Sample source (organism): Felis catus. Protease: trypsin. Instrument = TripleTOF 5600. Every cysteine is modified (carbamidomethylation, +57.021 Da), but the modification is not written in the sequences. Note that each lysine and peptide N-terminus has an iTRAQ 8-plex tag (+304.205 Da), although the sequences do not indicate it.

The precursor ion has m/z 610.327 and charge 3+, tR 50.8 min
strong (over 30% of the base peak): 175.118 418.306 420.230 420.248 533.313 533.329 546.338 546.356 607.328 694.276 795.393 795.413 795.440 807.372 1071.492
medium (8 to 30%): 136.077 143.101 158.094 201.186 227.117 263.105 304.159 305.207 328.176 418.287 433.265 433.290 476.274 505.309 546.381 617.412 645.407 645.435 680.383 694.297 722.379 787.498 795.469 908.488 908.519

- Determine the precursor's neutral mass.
  Neutral mass = 3 × (m/z − 1.00728) = 1827.959 Da.

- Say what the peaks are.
  y1 (175.12), y4 (476.27), y5 (607.33), y9 (1071.49), b2 (546.36), b3 (645.44), y1-17 (158.09)

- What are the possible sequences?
  1. LQVISDFDMTLSR	very high, 99%

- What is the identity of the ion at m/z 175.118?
  The peak at m/z 175.118 is the ion y1, which here means the last residue (R), charge 1+.

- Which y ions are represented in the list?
  y1, y4, y5 and y9.